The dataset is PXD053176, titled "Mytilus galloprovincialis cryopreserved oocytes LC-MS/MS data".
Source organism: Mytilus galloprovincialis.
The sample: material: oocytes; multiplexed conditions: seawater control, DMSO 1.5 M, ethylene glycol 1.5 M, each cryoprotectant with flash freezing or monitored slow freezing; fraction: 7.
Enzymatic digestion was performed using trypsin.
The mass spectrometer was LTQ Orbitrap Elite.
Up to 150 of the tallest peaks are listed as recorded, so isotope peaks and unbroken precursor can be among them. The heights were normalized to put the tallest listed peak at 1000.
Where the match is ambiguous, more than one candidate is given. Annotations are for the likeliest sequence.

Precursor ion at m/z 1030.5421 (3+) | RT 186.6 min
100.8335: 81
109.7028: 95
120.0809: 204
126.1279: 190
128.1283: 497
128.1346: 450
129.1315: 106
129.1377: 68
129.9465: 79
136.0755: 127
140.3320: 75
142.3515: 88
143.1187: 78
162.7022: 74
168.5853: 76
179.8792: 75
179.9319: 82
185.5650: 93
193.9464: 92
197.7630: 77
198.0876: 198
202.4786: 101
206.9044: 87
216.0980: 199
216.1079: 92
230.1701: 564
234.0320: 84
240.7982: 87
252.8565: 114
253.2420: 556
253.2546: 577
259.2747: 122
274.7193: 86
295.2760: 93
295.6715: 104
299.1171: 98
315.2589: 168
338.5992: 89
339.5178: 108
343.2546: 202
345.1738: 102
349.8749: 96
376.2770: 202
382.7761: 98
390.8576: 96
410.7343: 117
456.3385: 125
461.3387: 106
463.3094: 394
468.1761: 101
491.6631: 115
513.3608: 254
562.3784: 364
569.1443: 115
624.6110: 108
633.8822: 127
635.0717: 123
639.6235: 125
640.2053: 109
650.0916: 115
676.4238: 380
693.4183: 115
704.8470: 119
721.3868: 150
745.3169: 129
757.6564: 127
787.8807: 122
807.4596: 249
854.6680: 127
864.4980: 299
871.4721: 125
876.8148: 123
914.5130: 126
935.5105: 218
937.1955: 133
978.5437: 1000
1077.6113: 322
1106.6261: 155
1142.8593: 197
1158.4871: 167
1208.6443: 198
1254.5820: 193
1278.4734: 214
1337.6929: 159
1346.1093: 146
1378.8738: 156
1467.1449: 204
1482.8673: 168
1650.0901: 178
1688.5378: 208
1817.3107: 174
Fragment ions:
mz,ion
120.0809,immonium F
126.1279,reporter
128.1283,reporter
128.1346,reporter
129.1315,reporter
129.1377,reporter
136.0755,immonium Y
230.1701,tag ion
315.2589,a1
343.2546,b1
376.2770,y1
456.3385,b2
463.3094,y2
513.3608,b3
562.3784,y3
676.4238,b4
693.4183,y4
807.4596,y5
864.4980,b6
935.5105,y6
978.5437,b7
1077.6113,b8
1208.6443,b9
1337.6929,b10
Best match: (+229.16)-ILGYSTNVMEVGFNTEGLQNMVSK(+229.16) 0.99
Modified residues: a TMT 6/10/11-plex tag on the N-terminus and a TMT 6/10/11-plex tag on K24 | Formula: C130[13C]8H223N31[15N]2O42S2 | Explained intensity: 43% | Cleavages seen: 15 of 23 | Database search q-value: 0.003 | Specificity: one end was not made by the enzyme